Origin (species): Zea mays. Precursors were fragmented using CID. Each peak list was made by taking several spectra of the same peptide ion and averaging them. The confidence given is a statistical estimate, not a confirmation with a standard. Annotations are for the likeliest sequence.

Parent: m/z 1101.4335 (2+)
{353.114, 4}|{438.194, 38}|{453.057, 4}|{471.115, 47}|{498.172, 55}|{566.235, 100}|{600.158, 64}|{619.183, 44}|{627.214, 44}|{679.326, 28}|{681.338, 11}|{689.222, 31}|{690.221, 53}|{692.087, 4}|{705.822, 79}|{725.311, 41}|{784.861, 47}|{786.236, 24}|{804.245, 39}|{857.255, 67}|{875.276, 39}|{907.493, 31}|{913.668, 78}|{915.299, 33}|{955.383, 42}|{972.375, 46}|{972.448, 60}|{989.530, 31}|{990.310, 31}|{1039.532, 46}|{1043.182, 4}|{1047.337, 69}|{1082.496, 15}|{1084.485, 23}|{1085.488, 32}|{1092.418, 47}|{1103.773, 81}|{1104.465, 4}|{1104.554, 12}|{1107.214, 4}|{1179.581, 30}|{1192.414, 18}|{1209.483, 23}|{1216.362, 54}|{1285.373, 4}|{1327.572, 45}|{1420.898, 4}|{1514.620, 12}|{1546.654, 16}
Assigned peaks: 566.235 is y4; 679.326 is y5; 689.222 is b6; 786.236 is b7-H2O; 804.245 is b7; 857.255 is b8-H2O; 875.276 is b8; 972.375 is y17++; 990.310 is b9; 1047.337 is b10; 1084.485 is y8; 1092.418 is precursor-H2O++; 1327.572 is y11
ID: EEDDEADADGANYQLEMMR
Probability: 99%
Mods: none
Formula: C87H132N24O39S2
Monoisotopic mass: 2200.8525 Da
Matched intensity: 33%
Bond coverage: 9 of 18